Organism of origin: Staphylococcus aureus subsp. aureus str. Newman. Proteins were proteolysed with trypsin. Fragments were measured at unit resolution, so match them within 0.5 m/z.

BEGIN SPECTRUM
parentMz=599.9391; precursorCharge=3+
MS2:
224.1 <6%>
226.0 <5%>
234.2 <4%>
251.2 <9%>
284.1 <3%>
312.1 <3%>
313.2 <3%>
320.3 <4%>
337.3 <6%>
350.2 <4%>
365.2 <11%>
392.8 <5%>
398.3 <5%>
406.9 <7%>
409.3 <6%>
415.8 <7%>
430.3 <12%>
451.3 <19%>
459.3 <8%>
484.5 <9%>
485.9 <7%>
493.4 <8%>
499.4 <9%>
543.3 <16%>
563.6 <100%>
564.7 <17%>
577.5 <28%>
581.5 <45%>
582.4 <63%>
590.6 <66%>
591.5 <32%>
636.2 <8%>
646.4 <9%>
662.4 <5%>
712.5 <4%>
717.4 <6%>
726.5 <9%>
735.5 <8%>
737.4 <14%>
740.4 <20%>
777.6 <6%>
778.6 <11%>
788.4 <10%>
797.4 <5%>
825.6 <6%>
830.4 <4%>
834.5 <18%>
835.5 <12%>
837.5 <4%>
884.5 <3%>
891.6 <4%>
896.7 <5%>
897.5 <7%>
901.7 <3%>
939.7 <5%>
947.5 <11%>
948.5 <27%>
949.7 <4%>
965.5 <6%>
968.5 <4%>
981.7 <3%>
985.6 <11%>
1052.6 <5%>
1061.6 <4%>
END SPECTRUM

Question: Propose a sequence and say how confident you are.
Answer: M[+15.9949]RVNVTLAC[+57.0215]TEC[+57.0215]GDR
Estimated probability: 0.99

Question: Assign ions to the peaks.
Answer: {"636.2": "y5+", "737.4": "y6+", "897.5": "y7+", "968.5": "y8+", "484.5": "y8++", "717.4": "b6+", "830.4": "b7+", "415.8": "b7++", "451.3": "b8++", "1061.6": "b9+", "581.5": "b10++", "646.4": "b11++", "726.5": "b12++"}

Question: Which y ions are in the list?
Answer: y5, y6, y7 and y8.

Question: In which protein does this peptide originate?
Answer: Large ribosomal subunit protein bL33C (rpmG3, A6QH94), residues 1 to 15 (other genes whose proteins hold it: 1).